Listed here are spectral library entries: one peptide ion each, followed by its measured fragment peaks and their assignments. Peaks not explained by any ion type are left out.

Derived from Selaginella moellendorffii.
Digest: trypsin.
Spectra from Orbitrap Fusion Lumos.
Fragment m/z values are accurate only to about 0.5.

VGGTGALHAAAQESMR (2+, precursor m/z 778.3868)
650.35 : 12 = y5, 700.68 : 59 = y14(2+), 721.53 : 20 = y6, 729.18 : 58 = y15(2+), 764.52 : 35 = b9
769.38 : 82 = precursor-H2O(2+), 792.62 : 36 = y7, 793.68 : 20 = y7 M+1, 835.58 : 11 = b10, 863.65 : 70 = y8
864.61 : 22 = y8 M+1, 1000.75 : 100 = y9, 1001.76 : 39 = y9 M+1, 1113.82 : 24 = y10, 1114.83 : 12 = y10 M+1
Match confidence: near certain, 99%

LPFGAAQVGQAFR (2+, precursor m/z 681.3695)
486.42 : 10 = b5, 557.43 : 14 = b6, 576.47 : 22 = y11(2+), 578.43 : 57 = y5, 579.37 : 17 = y5 M+1
625.10 : 100 = y12(2+), 672.70 : 47 = precursor-H2O(2+), 784.61 : 21 = b8, 785.50 : 12 = b8 M+1, 805.56 : 47 = y7
806.75 : 15 = y7 M+1, 876.64 : 43 = y8, 877.73 : 17 = y8 M+1, 947.66 : 22 = y9, 1004.71 : 54 = y10
1005.78 : 18 = y10 M+1, 1040.76 : 20 = b11, 1151.84 : 34 = y11, 1152.83 : 23 = y11 M+1
Match confidence: near certain, 99%

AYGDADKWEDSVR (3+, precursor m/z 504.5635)
207.10 : 6 = a2, 235.15 : 3 = b2, 476.40 : 2 = y4, 553.55 : 5 = y9(2+), 605.47 : 3 = y5
639.61 : 100 = y11(2+)
Match confidence: near certain, 99%